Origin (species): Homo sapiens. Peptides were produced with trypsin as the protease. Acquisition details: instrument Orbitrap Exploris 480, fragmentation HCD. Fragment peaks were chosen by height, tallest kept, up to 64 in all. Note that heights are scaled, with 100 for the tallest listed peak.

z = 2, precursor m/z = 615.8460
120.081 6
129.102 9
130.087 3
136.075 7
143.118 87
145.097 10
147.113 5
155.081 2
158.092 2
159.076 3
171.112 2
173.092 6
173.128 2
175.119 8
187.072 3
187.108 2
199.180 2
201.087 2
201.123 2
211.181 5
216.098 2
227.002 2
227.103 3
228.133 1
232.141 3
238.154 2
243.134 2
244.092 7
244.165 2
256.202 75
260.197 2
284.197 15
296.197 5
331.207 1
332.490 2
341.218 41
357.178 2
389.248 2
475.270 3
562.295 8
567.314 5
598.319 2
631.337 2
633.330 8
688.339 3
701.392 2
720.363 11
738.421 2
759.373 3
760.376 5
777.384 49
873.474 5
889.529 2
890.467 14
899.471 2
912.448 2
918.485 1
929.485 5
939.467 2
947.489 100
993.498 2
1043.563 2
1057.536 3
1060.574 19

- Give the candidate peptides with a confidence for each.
  (+57.02)-LLGLGSASGSVGR, highly likely, 85% / something unlisted, less likely, 15%

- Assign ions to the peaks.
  [(175.119, "y1 +R"), (232.141, "y2 +G"), (331.207, "y3 +V"), (562.295, "y6 +SGS"), (633.330, "y7 +A"), (720.363, "y8 +S"), (777.384, "y9 +G"), (890.467, "y10 +L"), (947.489, "y11 +G"), (1060.574, "y12 +L"), (171.112, "b1 +(+57.02)-L"), (284.197, "b2 +L"), (341.218, "b3 +G"), (158.092, "y1-NH3"), (759.373, "y9-H2O"), (929.485, "y11-H2O"), (738.421, "b8-H2O"), (143.118, "a1"), (256.202, "a2"), (159.076, "int SA"), (187.108, "int SV"), (216.098, "int GSA"), (228.133, "int GLG")]